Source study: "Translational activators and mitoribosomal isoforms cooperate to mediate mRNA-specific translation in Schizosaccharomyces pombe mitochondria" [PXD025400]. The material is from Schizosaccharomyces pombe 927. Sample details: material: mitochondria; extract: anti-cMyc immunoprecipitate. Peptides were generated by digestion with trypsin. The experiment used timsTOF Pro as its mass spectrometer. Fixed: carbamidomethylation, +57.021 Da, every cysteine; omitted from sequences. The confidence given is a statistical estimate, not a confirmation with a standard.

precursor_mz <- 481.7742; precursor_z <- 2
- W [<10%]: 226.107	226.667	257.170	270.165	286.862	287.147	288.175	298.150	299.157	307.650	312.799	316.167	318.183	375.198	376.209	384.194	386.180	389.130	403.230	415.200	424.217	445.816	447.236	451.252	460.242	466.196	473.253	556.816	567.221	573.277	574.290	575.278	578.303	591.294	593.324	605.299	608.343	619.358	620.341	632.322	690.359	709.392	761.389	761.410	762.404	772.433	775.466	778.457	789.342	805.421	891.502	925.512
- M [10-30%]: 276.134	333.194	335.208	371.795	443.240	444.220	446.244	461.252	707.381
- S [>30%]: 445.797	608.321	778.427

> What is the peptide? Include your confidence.
ALAVFQWK - 99%

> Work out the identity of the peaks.
778.43 is y6, 608.32 is y4, 446.24 is AVFQ internal, 333.19 is y2, 461.25 is y3, 443.24 is y3-H2O, 276.13 is FQ internal, 591.29 is y4-NH3, 316.17 is y2-NH3, 690.36 is y5-NH3, 318.18 is AVF internal

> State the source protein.
Probable mitochondrial import receptor subunit tom70 (tom70, O14217), residues 530 to 537.